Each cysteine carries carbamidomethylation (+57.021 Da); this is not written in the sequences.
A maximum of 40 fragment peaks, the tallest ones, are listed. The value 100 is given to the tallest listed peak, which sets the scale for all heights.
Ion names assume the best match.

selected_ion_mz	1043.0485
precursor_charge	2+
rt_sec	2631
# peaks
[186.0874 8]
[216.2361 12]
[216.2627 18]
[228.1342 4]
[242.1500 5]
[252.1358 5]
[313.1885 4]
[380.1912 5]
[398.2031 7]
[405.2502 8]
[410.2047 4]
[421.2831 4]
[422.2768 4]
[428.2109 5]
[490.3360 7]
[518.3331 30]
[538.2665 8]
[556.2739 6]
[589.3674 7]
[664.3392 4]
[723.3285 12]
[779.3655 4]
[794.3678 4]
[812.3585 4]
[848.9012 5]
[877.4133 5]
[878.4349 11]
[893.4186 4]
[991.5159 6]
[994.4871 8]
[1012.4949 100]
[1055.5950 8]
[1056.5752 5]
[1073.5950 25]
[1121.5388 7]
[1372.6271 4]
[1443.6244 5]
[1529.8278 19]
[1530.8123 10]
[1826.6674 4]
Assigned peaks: 1012.49 y11, 1529.83 y16, 428.21 b5, 556.27 b6 +Q, 1073.60 b11, 994.49 y11-18, 410.20 b5-18, 538.27 b6-18, 1055.60 b11-18, 1056.58 b11-17, 228.13 a3, 398.20 int. PATQ, 405.25 int. PPPL, 421.28 int. PPLL, 518.33 int. PPPLL
Best match: ASPATQPPPLLPPSATGPDATV
Estimated probability: 60%
Precursor neutral mass: 2084.082 Da

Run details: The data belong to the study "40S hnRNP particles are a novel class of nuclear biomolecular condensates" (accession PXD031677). The sample was prepared from Homo sapiens. The proteins were cleaved with trypsin.